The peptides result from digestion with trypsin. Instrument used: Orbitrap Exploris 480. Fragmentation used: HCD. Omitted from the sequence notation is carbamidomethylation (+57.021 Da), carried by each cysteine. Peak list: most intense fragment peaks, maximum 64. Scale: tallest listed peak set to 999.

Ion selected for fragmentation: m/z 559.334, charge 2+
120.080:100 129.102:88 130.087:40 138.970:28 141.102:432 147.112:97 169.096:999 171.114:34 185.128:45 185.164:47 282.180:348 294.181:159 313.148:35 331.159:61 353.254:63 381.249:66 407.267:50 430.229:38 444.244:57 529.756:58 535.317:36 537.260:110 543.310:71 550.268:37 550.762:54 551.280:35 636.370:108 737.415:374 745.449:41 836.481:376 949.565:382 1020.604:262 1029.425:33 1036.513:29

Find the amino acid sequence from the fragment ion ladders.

Taking the precursor at m/z 559.334 with its charge of 2+, we get a neutral mass of 1116.653 Da.

Reading from the C-terminal end, the y series starts at water plus a proton (19.018):
y1 147.112: +128.094 = K
y2 294.181: +147.069 = F
y3 407.267: +113.086 = L/I
y4 535.317: +128.050 = Q
y5 636.370: +101.053 = T
y6 737.415: +101.045 = T
y7 836.481: +99.066 = V
y8 949.565: +113.084 = L/I
y9 1020.604: +71.039 = A
From the final y ion to the whole peptide (MH+): 97.06 = P

The b ladder begins at 1.007 (a proton) and is read from the N-terminus:
b2 169.096: +168.089 = a gap (could be A + P, in either order)
b3 282.180: +113.084 = L/I
b4 381.249: +99.069 = V

Matched peptide: PALVTTQIFK. Calculated mass: 1116.654 Da. Caveat: nothing in these steps tells L from I.

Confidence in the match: near certain
Assigned peaks: y1 147.11, y2 294.18, y3 407.27, y4 535.32, y5 636.37, y6 737.42, y7 836.48, y8 949.57, y9 1020.60, b2 169.10, b3 282.18, b4 381.25, y1-H2O 129.10, y1-NH3 130.09, a2 141.10, a4 353.25, int. AL 185.13, int. TTQ-H2O 313.15, int. TTQ 331.16, int. VTTQ 430.23, int. TTQI 444.24, immonium F 120.08